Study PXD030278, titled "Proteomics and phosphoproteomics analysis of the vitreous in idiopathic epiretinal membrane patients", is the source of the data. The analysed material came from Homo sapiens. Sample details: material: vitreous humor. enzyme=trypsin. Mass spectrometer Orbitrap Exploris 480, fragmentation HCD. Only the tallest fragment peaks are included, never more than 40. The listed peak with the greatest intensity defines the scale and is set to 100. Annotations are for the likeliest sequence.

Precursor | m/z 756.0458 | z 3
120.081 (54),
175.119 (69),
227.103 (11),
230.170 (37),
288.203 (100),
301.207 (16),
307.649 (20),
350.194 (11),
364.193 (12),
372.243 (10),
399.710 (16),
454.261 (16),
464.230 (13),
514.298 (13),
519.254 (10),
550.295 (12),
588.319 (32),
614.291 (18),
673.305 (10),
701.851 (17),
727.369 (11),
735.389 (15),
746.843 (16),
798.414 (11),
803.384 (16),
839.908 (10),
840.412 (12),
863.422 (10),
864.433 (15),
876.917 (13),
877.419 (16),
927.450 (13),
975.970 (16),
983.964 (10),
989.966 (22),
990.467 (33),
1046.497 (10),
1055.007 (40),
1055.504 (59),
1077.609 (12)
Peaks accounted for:
y1 +R: 175.119
y2 +L: 288.203
y4 +PE: 514.298
y9: 1077.609
y12(2+) +SSE[+21.9819]: 701.851
y14(2+) +FE: 839.908
b1 +[+229.1629]-A: 301.207
b2 +A: 372.243
b4 +SE: 588.319
b5 +F: 735.389
b6 +E: 864.433
internal PE: 227.103
immonium F: 120.081
whole tag: 230.170
y14(2+) M+1: 840.412
Possible sequences:
1) [+229.1629]-AASEFESSEGVFLFPELR and a sodium ion in place of a proton (+21.982 Da), position not fixed by the fragments (good)
Neutral mass: 2265.116 Da